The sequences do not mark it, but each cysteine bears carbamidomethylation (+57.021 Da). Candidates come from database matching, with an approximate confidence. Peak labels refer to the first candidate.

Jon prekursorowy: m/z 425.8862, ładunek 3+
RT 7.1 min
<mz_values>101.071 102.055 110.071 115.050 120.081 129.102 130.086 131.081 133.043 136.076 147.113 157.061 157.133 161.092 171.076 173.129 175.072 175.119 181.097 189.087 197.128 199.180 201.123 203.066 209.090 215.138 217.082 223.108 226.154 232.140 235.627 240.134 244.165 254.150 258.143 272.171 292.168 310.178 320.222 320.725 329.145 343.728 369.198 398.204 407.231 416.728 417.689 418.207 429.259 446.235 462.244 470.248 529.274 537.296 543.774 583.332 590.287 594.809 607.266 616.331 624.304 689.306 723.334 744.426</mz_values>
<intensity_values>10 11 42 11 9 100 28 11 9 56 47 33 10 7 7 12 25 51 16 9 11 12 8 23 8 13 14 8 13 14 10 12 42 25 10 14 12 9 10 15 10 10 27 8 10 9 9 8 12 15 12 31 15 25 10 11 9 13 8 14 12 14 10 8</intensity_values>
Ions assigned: y1 +K at 147.113, y2 +P at 244.165, y5 +DEK at 616.331, y6 +K at 744.426, y7++ +L at 429.259, y9++ +SE at 537.296, y10++ +D at 594.809, b2 +SD at 203.066, y1-H2O at 129.102, y1-NH3 at 130.086, y2-H2O at 226.154, a2 at 175.072, imm(E) at 102.055
Candidate peptides:
1) SDSELKDEKPK: 0.99
PTMs: none
Formula: C53H90N14O22
Precursor mass error: +1.1 ppm
Intensity explained: 33%
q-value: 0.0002
Source protein: Regulator of nonsense transcripts 3B (UPF3B, Q9BZI7)
Residues: 325-335
Organism: Homo sapiens

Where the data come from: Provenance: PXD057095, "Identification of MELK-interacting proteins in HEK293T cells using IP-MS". The sample was taken from Homo sapiens. Sample details: strain: HEK293T; material: cell lysate; extract: anti-FLAG immunoprecipitate, 3×FLAG peptide eluate; time: 48 h after transfection. Enzymatic digestion was performed using trypsin. The instrument was Q Exactive HF, and the fragmentation method was HCD.